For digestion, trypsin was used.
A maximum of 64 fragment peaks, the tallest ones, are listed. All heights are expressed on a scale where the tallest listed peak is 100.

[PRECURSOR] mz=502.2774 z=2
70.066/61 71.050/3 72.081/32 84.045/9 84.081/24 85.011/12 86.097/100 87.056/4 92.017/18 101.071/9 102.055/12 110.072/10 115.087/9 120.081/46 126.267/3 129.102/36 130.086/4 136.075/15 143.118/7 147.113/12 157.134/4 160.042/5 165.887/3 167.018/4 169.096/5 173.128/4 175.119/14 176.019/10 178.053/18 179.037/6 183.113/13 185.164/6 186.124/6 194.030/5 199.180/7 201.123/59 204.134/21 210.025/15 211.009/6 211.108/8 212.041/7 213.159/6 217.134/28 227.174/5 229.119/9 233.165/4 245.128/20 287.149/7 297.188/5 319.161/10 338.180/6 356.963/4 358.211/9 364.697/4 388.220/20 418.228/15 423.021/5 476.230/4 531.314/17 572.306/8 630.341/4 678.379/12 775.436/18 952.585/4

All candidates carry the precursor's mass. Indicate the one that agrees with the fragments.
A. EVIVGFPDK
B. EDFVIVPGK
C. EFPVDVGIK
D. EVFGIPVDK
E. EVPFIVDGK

E, peptide EVPFIVDGK. b and y ions with a match: 4 for A, 2 for B, 2 for C, 4 for D and 9 for E.

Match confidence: very high, 99%
Fragment matches: 86.10 is immonium L/I, 70.07 is immonium P, 201.12 is a2, 120.08 is immonium F, 129.10 is y1-H2O, 72.08 is immonium V, 217.13 is internal PF-CO, 84.08 is immonium K-NH3, 204.13 is y2, 245.13 is internal PF, 388.22 is y7²⁺, 775.44 is y7, 531.31 is y5, 418.23 is y4, 678.38 is y6, 102.06 is a1, 147.11 is y1, 319.16 is y3, 229.12 is b2, 358.21 is internal PFI, 84.05 is immonium E-H2O, 572.31 is internal PFIVD, 211.11 is b2-H2O, 185.16 is internal IV-CO, 213.16 is internal IV, 186.12 is y2-H2O, 130.09 is y1-NH3